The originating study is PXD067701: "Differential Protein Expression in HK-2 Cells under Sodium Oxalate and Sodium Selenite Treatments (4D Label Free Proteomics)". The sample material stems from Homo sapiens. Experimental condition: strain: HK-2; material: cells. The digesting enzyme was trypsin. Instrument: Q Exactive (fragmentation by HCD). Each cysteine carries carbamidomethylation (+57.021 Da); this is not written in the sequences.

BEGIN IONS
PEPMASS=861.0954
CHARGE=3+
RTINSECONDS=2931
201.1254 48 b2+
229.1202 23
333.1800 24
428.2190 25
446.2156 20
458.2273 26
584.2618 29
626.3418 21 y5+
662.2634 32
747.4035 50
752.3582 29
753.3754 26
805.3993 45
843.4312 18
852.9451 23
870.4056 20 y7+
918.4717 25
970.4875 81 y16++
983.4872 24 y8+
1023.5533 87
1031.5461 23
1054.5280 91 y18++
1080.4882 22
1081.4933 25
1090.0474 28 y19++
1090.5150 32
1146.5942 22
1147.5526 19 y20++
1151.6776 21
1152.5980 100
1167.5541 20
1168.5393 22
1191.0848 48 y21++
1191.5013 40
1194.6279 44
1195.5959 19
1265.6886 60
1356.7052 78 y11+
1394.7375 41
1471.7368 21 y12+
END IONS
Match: SISDAPAPAYHDPLYLEDQVSHR
Reliability: 90%
Modifications: none | Matched intensity: 33% | Source protein: Receptor expression-enhancing protein 4 (REEP4, Q9H6H4) | Residues: 158-180 | Stretches of unproven order: S1-I2, P6-A7, P8-H11, P13-Y15, E17-D18, Q19-R23
Another precursor seems to contribute: LSQELEYLTEDVKR, 2+, precursor 861.96. Ions: 458.2273 b4+ | 747.4035 y6+ | 1023.5533 y8+ | 1152.5980 y9+ | 1265.6886 y10+ | 1394.7375 y11+